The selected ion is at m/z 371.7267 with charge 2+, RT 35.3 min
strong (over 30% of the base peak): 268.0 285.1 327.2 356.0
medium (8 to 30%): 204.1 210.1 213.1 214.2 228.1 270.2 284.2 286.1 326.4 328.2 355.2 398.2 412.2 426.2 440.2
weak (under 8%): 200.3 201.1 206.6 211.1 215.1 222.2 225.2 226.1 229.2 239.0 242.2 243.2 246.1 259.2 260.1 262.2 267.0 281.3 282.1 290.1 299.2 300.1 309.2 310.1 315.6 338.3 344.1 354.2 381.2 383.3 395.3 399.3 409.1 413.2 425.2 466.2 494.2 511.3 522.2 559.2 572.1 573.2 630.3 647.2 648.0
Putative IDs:
1) LVNIVAN - 85%
PTMs: none
Formula: C33H59N9O10
Calculated mass: 741.4385 Da
Intensity explained: 34%
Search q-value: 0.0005
From protein: Leucine--tRNA ligase (leuS, P36430)
Organism: Bacillus subtilis
Measured neutral mass: 741.439 Da
Order not shown by the fragments: L1-V2, A6-N7
Peak labels:
* 204.1 = y2
* 213.1 = b2
* 285.1 = y3-18
* 299.2 = a3
* 309.2 = b3-18
* 310.1 = b3-17
* 327.2 = b3
* 440.2 = b4

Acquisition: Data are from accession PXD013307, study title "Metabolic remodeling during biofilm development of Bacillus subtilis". The origin of the sample is Bacillus subtilis subsp. subtilis NCIB 3610 = ATCC 6051 = DSM 10. The sample: strain: NCIB 3610; material: pellicle biofilm cells; time: 32 h. The peptides come from proteins digested with trypsin. Fragmented using HCD. Fragment masses are of low resolution, good to about 0.5 m/z.